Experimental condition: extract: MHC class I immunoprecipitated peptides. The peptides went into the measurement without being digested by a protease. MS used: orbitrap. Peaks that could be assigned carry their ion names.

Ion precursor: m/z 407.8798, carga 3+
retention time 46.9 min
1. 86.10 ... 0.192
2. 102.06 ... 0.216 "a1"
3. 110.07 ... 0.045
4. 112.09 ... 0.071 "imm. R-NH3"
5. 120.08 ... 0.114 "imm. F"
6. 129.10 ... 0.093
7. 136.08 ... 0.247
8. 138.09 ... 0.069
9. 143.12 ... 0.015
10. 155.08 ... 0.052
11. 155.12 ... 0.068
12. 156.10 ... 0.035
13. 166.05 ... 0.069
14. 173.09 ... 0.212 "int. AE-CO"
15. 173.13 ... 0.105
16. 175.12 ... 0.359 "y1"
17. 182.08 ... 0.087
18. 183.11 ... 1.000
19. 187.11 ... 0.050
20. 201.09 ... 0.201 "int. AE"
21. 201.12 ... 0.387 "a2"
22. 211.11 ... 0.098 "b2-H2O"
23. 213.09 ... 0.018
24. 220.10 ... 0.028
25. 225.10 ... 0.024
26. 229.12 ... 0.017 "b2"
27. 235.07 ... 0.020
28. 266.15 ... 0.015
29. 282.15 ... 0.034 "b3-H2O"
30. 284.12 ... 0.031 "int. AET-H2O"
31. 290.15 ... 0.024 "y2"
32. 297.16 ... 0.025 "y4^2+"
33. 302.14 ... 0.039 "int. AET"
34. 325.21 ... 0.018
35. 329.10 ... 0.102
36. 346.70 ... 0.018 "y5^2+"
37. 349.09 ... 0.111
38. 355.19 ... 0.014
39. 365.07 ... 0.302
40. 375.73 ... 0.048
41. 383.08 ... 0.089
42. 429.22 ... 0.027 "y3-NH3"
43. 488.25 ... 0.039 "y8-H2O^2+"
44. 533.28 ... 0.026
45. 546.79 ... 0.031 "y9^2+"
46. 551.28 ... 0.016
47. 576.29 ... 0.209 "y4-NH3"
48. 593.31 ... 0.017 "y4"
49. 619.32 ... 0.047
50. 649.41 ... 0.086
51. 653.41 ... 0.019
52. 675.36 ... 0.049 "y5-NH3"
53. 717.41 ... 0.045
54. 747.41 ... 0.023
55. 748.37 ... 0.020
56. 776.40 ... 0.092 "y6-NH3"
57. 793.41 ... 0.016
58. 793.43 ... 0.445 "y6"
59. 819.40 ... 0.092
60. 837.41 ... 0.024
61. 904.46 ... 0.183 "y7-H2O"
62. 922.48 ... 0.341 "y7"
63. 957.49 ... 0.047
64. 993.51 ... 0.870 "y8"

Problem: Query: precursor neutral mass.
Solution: 1220.618 Da [(m/z − 1.00728) × 3].

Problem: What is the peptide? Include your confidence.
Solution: EVAETVFRDR (confidence 0.99)

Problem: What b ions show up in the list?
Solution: b2.